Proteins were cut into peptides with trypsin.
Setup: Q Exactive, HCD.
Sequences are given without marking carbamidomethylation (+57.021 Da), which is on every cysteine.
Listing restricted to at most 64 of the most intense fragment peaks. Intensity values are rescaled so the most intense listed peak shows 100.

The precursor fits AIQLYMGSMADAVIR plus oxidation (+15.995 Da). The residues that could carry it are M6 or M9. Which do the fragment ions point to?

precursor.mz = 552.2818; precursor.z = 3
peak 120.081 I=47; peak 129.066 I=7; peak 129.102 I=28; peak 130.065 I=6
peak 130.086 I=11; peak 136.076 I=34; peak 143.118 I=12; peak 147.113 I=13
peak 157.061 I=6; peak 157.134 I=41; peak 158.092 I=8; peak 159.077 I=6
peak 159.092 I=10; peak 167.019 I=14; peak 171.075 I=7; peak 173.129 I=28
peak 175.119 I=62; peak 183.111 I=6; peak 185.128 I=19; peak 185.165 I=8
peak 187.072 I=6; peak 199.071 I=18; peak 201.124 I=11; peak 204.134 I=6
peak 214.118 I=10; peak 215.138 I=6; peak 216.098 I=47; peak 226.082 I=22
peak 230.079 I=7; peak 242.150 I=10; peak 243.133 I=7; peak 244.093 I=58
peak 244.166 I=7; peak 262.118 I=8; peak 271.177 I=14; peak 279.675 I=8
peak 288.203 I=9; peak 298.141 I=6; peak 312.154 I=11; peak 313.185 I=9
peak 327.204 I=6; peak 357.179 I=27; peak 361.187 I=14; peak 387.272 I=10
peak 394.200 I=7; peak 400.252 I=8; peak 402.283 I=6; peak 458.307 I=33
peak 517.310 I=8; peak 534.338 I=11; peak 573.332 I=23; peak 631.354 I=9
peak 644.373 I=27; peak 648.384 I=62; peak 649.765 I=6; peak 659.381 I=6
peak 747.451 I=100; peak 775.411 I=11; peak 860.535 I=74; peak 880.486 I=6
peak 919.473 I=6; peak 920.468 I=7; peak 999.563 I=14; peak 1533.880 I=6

The modification resides on M6; written in full, AIQLYM[+15.9949]GSMADAVIR. A fit to y7 at 775.411 and y9 at 919.473 is obtained with M6 and not with M9.

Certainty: 0.98
Assigned peaks: 136.076 imm Y, 157.134 a2, 158.092 y1-17, 175.119 y1, 185.128 b2, 271.177 y2-17, 288.203 y2, 313.185 b3, 357.179 ADAV internal, 387.272 y3, 458.307 y4, 573.332 y5, 644.373 y6, 775.411 y7, 919.473 y9, 920.468 y9 M+1